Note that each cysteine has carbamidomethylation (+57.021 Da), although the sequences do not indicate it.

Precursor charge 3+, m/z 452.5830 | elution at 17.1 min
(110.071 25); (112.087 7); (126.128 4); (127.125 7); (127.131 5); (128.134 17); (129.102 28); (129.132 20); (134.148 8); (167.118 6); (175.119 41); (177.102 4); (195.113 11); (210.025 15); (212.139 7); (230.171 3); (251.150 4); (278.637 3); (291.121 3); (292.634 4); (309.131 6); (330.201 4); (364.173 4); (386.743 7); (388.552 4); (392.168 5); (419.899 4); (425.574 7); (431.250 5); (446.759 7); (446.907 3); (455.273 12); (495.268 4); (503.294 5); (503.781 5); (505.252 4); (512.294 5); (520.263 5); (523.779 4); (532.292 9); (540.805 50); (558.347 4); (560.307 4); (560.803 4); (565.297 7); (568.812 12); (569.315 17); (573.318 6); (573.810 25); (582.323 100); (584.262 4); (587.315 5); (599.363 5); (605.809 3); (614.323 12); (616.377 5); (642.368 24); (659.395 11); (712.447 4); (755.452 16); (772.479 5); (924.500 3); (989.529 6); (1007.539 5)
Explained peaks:
y1 175.119
y4 558.347
y5 659.395
y5^2+ 330.201
y6 772.479
y6^2+ 386.743
y7^2+ 455.273
y8^2+ 512.294
y9^2+ 540.805
y10^2+ 614.323
b5 584.262
b5^2+ 292.634
y5-NH3 642.368
y6-NH3 755.452
y7-NH3^2+ 446.759
y8-H2O^2+ 503.294
y8-NH3^2+ 503.781
y9-NH3^2+ 532.292
y10-CH4SO^2+ 582.323
y10-NH3^2+ 605.809
b2-CH4SO 212.139
b5-CH4SO 520.263
parent-CH4SO^3+ 431.250
parent-NH3^3+ 446.907
internal-GNH 309.131
imm. H 110.071
imm. R-NH3 112.087
Top hit: KM[Oxidation]GNHLTNLRR
Estimated probability: 99%
Other contenders: none
Formula: C55H98N22O16S | Precursor error: +1.5 ppm | Bond coverage: 8 of 10

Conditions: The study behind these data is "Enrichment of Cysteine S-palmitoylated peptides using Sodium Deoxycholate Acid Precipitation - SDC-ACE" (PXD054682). Species listed for the study: Acyrthosiphon pisum and Mus musculus. Sample conditions: material: tissue membrane protein fraction (pooled TMT mix of six tissues); tmt channels: kidney, heart, brain, liver, brown adipose tissue, white adipose tissue (2 replicates each), tissue mixture; extract: SDC-ACE enriched de-palmitoylated peptides; method: TMTpro labelling, high pH RP fractionation, Orbitrap Exploris 480, HCD; fraction: high pH fraction 02. The proteins were cleaved with trypsin. Fragment ions were generated by HCD.